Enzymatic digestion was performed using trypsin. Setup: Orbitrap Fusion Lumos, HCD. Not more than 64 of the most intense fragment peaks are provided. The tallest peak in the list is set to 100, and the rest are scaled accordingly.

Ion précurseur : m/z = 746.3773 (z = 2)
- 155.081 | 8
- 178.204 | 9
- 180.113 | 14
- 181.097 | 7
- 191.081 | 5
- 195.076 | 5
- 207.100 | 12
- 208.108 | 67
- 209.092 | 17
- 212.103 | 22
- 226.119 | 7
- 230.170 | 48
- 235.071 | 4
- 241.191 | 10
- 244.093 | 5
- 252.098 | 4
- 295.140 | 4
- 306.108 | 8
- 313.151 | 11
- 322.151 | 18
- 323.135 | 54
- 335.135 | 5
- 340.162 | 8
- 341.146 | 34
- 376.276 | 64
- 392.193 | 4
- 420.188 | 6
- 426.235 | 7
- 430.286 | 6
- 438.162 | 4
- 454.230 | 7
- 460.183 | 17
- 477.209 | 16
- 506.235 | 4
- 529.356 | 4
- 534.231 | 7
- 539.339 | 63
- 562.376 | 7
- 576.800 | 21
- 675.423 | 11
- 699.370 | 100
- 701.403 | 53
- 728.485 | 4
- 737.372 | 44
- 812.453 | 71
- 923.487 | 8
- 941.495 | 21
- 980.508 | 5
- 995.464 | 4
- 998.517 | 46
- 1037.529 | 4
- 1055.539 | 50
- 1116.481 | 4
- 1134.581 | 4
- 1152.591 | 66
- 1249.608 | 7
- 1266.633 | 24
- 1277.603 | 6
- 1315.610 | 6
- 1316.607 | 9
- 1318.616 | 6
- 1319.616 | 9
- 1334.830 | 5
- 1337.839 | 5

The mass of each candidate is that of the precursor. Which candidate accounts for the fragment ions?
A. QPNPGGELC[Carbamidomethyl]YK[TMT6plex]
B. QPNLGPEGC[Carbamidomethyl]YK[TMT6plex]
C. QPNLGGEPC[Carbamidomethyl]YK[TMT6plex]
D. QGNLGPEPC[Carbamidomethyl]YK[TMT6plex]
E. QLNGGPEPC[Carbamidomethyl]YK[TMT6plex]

A
For the b and y ions, the match counts are 13 for A, 9 for B, 9 for C, 4 for D and 4 for E.

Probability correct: 99%
Annotation:
m/z 155.081: int PG
m/z 208.108: b2-H2O
m/z 209.092: b2-NH3
m/z 212.103: int PN
m/z 226.119: b2
m/z 230.170: tag ion
m/z 244.093: int GGE
m/z 322.151: b3-H2O
m/z 323.135: b3-NH3
m/z 340.162: b3
m/z 341.146: int PGGE
m/z 376.276: y1
m/z 420.188: b4-NH3
m/z 454.230: int PGGEL
m/z 460.183: int GELC[Carbamidomethyl]
m/z 477.209: b5-NH3
m/z 534.231: b6-NH3
m/z 539.339: y2
m/z 576.800: y8 2+
m/z 699.370: y3
m/z 737.372: p-H2O 2+
m/z 812.453: y4
m/z 923.487: y5-H2O
m/z 941.495: y5
m/z 980.508: y6-H2O
m/z 998.517: y6
m/z 1037.529: y7-H2O
m/z 1055.539: y7
m/z 1116.481: b10
m/z 1134.581: y8-H2O
m/z 1152.591: y8
m/z 1249.608: y9-NH3
m/z 1266.633: y9